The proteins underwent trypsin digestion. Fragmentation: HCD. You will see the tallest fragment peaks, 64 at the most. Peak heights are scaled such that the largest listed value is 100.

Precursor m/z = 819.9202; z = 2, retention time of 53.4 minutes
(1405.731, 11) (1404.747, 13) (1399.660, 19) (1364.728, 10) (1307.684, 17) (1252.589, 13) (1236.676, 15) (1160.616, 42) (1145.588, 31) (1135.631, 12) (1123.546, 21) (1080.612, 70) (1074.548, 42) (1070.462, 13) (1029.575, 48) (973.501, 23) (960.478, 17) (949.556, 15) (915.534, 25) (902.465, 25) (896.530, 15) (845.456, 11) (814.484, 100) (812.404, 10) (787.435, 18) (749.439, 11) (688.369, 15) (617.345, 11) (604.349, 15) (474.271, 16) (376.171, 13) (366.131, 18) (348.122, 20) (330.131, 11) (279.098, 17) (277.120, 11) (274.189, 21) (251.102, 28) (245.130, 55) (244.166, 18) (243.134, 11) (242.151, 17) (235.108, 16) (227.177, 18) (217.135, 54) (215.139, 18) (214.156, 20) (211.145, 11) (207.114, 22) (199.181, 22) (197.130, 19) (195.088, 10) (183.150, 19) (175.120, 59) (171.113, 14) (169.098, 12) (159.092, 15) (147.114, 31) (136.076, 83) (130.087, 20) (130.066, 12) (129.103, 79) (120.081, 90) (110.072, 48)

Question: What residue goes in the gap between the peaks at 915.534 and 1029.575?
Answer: The distance between the peaks is 114.041, which fits the residue mass of asparagine (N), 114.043.

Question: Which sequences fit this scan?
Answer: YAPFMNTPISTIQR (near certain, 99%)

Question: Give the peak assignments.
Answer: imm(F) at 120.08 | imm(Y) at 136.08 | y1 at 175.12 | a2 at 207.11 | b2 at 235.11 | int PFM at 376.17 | y5 at 604.35 | y7 at 814.48 | y8 at 915.53 | y9 at 1029.58 | y10 at 1160.62 | y11 at 1307.68 | y12 at 1404.75